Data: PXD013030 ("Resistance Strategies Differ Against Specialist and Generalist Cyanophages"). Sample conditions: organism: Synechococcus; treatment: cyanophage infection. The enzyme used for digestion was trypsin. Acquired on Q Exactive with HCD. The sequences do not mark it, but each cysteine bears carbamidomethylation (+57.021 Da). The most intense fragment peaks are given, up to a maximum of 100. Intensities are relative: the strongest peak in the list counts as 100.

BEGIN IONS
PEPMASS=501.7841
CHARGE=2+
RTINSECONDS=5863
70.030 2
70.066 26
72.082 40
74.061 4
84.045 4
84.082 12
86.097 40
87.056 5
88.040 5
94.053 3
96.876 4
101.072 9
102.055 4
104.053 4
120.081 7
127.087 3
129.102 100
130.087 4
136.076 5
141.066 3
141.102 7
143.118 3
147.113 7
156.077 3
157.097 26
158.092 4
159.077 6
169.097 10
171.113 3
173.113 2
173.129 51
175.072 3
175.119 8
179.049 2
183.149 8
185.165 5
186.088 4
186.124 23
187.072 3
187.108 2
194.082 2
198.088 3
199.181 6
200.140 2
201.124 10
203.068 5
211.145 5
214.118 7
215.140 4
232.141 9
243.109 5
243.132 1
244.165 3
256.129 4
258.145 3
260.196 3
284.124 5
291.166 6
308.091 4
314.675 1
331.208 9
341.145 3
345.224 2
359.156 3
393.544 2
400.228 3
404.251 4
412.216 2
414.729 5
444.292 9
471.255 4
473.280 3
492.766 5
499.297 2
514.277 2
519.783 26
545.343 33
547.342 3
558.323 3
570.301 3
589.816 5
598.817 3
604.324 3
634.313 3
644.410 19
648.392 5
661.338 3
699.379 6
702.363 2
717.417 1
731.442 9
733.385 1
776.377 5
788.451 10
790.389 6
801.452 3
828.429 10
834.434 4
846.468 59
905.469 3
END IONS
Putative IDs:
#1 GVN[+0.9840]SVTLVGR (99%)
Molecular formula: C42H75N13O15
Calculated mass: 1001.5506 Da
Mass error: +3.1 ppm
Cleavages seen: 8 of 9
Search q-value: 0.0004
Order not fixed by the main ion series: G1-V2
Peak labels: 175.119 y1, 232.141 y2, 331.208 y3, 444.292 y4, 545.343 y5, 644.410 y6, 731.442 y7, 846.468 y8, 157.097 b2, 359.156 b4, 158.092 y1-NH3, 414.729 y8-H2O++, 341.145 b4-H2O, 129.102 a2, 169.097 int(SV-H2O), 173.129 int(VT-CO), 175.072 int(N[+0.9840]S-CO), 187.108 int(SV), 201.124 int(VT), 203.068 int(N[+0.9840]S), 215.140 int(TL), 72.082 imm V, 74.061 imm T, 86.097 imm L/I